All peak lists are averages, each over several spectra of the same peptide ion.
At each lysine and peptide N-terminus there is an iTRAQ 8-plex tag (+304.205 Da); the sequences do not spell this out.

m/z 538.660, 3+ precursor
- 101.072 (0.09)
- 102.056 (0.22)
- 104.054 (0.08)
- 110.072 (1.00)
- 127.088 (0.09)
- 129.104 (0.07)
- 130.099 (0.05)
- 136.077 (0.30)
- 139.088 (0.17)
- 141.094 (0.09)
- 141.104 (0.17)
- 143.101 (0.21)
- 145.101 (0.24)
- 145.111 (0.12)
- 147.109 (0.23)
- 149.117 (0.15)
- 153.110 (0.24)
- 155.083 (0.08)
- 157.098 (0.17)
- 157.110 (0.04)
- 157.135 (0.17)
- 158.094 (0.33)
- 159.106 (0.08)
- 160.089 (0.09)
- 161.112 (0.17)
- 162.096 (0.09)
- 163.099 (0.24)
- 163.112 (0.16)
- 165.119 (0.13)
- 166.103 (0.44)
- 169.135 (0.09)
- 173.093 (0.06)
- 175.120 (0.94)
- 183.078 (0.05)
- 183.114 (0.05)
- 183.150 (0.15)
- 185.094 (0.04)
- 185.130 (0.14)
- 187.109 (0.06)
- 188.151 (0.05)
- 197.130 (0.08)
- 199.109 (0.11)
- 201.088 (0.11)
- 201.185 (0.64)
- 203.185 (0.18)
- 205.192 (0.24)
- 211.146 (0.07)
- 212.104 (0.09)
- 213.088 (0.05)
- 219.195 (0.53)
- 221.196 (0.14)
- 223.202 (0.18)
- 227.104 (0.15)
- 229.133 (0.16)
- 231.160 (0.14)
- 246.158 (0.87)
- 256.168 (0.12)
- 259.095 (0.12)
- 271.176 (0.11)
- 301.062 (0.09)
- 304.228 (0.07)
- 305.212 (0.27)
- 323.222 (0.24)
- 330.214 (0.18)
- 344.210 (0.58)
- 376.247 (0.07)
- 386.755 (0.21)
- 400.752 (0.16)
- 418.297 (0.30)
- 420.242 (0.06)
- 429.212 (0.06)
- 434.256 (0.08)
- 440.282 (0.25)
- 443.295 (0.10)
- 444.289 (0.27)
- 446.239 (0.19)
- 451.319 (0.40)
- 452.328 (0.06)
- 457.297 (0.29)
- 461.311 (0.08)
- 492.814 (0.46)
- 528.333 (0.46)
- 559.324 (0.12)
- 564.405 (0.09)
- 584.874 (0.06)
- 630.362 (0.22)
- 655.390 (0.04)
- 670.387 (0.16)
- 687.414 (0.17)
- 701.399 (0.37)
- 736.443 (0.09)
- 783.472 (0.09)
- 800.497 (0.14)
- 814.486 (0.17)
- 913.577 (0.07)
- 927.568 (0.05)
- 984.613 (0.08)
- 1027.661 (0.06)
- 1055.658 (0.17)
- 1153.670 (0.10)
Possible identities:
* RPEIIAAIAEAR	99%
Calculated monoisotopic mass: 1612.9567 Da; Intensity explained: 40%; Backbone bonds with an ion: 9 of 11; Order not shown by the fragments: P2-E3, A9-E10
Labelled peaks: 102.056 Imm-E; 157.110 y1-H2O; 158.094 y1-NH3; 175.120 y1; 229.133 y2-NH3; 231.160 b1^2; 246.158 y2; 256.168 int(IAA); 271.176 b2-NH3^2; 305.212 whole tag; 344.210 b3^2; 400.752 b4^2; 429.212 y4-NH3; 446.239 y4; 457.297 b5^2; 461.311 b1; 492.814 b6^2; 528.333 b7^2; 559.324 y5; 584.874 b8^2; 630.362 y6; 670.387 b3-NH3; 687.414 b3; 701.399 y7; 783.472 b4-NH3; 800.497 b4; 814.486 y8; 913.577 b5; 927.568 y9; 984.613 b6; 1027.661 a7; 1055.658 b7; 1153.670 y11

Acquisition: Taxon: Escherichia coli. The peptide ions were fragmented by HCD.